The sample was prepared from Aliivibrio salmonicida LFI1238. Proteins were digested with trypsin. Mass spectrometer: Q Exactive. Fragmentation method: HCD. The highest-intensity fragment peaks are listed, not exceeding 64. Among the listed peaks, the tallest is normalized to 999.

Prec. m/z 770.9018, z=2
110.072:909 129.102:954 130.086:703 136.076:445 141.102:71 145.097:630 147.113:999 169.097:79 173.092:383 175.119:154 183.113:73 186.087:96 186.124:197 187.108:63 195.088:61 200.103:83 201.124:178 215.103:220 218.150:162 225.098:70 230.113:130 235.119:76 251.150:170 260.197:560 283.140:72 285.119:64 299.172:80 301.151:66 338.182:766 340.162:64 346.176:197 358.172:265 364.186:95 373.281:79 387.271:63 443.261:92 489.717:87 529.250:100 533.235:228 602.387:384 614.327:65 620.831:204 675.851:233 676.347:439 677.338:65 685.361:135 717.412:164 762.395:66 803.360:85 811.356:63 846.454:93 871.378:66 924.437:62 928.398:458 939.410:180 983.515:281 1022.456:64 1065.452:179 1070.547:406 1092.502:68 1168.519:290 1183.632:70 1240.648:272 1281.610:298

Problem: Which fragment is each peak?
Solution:
m/z 147.113: y1 +K
m/z 260.197: y2 +L
m/z 373.281: y3 +L
m/z 602.387: y5 +TQ
m/z 717.412: y6 +D
m/z 846.454: y7 +E
m/z 983.515: y8 +H
m/z 1070.547: y9 +S
m/z 1183.632: y10 +L
m/z 1240.648: y11 +G
m/z 620.831: y11++
m/z 173.092: b2 +TA
m/z 301.151: b3 +Q
m/z 358.172: b4 +G
m/z 939.410: b9
m/z 1168.519: b11 +TQ
m/z 1281.610: b12 +L
m/z 129.102: y1-H2O
m/z 130.086: y1-NH3
m/z 675.851: y12-H2O++
m/z 676.347: y12-NH3++
m/z 283.140: b3-H2O
m/z 340.162: b4-H2O
m/z 677.338: b7-H2O
m/z 1022.456: b10-H2O
m/z 145.097: a2
m/z 762.395: prec-NH3++
m/z 183.113: internal-LS-H2O
m/z 186.087: internal-QG
m/z 200.103: internal-AQ
m/z 201.124: internal-LS
m/z 225.098: internal-SH
m/z 230.113: internal-TQ
m/z 299.172: internal-QGL
m/z 338.182: internal-LSH
m/z 110.072: imm. H

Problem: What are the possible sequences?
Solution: TAQGLSHEDTQLLK
Match confidence: 0.99

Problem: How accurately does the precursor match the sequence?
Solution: The calculated value is m/z 770.9019, and the resulting error is -0.2 ppm.

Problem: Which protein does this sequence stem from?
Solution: Phage shock protein B (pspB, B6ERA5), residues 31 to 44.